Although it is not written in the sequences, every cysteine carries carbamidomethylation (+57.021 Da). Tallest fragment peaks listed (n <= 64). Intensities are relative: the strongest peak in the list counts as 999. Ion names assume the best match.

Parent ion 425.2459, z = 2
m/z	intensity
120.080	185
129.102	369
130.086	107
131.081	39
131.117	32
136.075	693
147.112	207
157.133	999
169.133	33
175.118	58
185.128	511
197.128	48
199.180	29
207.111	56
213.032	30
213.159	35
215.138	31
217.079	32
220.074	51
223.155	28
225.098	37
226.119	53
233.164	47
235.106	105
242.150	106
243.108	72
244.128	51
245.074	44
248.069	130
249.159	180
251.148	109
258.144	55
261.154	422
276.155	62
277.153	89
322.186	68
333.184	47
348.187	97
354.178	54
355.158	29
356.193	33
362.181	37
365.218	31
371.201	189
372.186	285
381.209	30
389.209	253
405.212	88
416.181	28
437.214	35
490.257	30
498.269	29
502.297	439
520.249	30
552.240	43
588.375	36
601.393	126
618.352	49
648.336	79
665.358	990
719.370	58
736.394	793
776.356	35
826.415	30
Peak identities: {"a2": 157.133, "y5": 665.358, "y6": 736.394, "imm Y": 136.075, "b2": 185.128, "y4": 502.297, "y2": 261.154, "y1-H2O": 129.102, "y3-NH3": 372.186, "y3": 389.209, "y1": 147.112, "y3-H2O": 371.201, "internal YL-CO": 249.159, "y1-NH3": 130.086, "internal LQ": 242.150, "internal AY": 235.106, "b3": 348.187, "internal YL": 277.153, "internal YLQ": 405.212, "y5-NH3": 648.336, "internal QN": 243.108, "y6-NH3": 719.370, "internal AY-CO": 207.111, "y2-NH3": 244.128, "y5(2+)": 333.184, "internal LQN": 356.193}
Ranking:
#1 LAYLQNK	98%
Mods: none | Elemental formula: C39H64N10O11 | Error: +1.9 ppm | Backbone bonds with an ion: 6 of 6 | Neutral mass: 848.477 Da | Residues the ladder does not order: none

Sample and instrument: Taxon: Caenorhabditis elegans. Sample details: material: embryos; treatment: heat stress (26 °C); extract: GFP-Trap immunoprecipitation. Cleavage enzyme: trypsin. Instrument: Orbitrap Exploris 480, HCD.